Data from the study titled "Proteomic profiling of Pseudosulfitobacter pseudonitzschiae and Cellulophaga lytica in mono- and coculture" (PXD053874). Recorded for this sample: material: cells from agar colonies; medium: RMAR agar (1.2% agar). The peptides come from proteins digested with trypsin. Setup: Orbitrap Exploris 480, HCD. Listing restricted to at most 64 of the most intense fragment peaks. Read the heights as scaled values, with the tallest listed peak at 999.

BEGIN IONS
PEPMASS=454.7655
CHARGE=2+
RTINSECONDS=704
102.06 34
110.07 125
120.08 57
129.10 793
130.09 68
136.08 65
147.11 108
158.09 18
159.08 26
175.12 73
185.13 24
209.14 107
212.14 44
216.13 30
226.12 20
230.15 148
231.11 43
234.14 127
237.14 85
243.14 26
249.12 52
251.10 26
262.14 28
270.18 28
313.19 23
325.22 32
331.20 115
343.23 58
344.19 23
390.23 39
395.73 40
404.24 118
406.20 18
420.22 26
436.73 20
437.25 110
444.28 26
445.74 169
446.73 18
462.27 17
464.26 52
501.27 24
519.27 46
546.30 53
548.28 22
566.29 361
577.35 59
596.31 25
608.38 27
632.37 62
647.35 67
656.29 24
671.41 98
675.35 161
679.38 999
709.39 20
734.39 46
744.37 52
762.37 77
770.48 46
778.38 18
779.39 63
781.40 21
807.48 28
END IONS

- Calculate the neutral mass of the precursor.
  907.516 Da, calculated as (m/z − 1.00728) × 2.

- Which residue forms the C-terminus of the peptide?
  Arginine, symbol R.

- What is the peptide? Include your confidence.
  * TKIEYVR - firm

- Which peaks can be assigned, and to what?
  102.06 E immonium, 136.08 Y immonium, 158.09 y1-17, 175.12 y1, 212.14 b2-18, 230.15 b2, 325.22 b3-18, 343.23 b3, 395.73 y6-17^2+, 404.24 y6^2+, 406.20 internal IEY, 420.22 y3-17, 437.25 y3, 548.28 y4-18, 566.29 y4, 679.38 y5, 807.48 y6

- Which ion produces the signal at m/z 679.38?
  The peak at m/z 679.38 comes from y5, that is, the last 5 residues (IEYVR), charge 1+.

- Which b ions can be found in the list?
  b2 and b3.

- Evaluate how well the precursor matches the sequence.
  Error in ppm: +4.1 (calculated m/z 454.7636).

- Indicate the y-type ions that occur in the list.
  y1, y3, y4, y5 and y6.